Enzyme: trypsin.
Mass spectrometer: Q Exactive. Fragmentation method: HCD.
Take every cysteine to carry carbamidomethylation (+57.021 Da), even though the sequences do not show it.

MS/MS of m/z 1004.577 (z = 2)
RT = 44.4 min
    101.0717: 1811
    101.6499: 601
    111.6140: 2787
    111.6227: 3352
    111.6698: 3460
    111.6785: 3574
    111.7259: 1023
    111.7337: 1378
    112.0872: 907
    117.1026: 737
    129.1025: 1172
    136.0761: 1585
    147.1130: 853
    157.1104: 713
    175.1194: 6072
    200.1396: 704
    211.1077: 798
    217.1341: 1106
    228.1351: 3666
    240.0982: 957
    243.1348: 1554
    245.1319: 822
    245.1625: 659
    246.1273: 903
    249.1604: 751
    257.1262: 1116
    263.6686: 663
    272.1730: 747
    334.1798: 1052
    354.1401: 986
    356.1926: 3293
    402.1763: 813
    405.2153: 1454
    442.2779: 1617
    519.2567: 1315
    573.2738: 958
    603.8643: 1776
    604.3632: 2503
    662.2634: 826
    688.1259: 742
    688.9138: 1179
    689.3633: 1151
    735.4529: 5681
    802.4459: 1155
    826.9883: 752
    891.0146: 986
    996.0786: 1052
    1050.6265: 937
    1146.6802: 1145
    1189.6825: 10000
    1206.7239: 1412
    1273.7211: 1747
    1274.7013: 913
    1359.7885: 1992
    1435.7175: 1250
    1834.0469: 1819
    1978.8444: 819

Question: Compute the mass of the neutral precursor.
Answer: The neutral mass is 2007.139 Da, from (m/z − 1.00728) × 2.

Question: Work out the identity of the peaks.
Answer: 175.1194 (y1 +R); 442.2779 (y4 +GPL); 735.4529 (y7 +PPV); 1206.7239 (y11); 603.8643 (y11^2+); 688.9138 (y13^2+ +GI); 826.9883 (y15^2+ +YL); 891.0146 (y16^2+ +Q); 228.1351 (b2 +VQ); 356.1926 (b3 +Q); 519.2567 (b4 +Y); 689.3633 (b6 +LG); 802.4459 (b7 +I); 1273.7211 (b11); 1834.0469 (b17); 157.1104 (y1-18); 1189.6825 (y11-17); 1359.7885 (y13-17); 211.1077 (b2-17); 200.1396 (a2); 257.1262 (internal-QQ); 334.1798 (internal-YLG); 405.2153 (internal-QYL); 101.0717 (immonium Q); 112.0872 (immonium R-17); 136.0761 (immonium Y); 604.3632 (y11^2+ isotope)

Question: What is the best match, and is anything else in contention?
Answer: VQQYLGIPFARPPVGPLR (0.99)

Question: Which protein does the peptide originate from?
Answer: Carboxylic ester hydrolase (ces3, A0A1S3KM69), residues 64 to 81 (other genes whose proteins hold it: 1).

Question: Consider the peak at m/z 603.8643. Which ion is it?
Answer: The ion observed at m/z 603.8643 is y11^2+. It represents the last 11 residues (PFARPPVGPLR), charge 2+.

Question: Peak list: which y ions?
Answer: y1, y4, y7, y11, y13, y15 and y16.

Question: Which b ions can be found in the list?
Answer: b2, b3, b4, b6, b7, b11 and b17.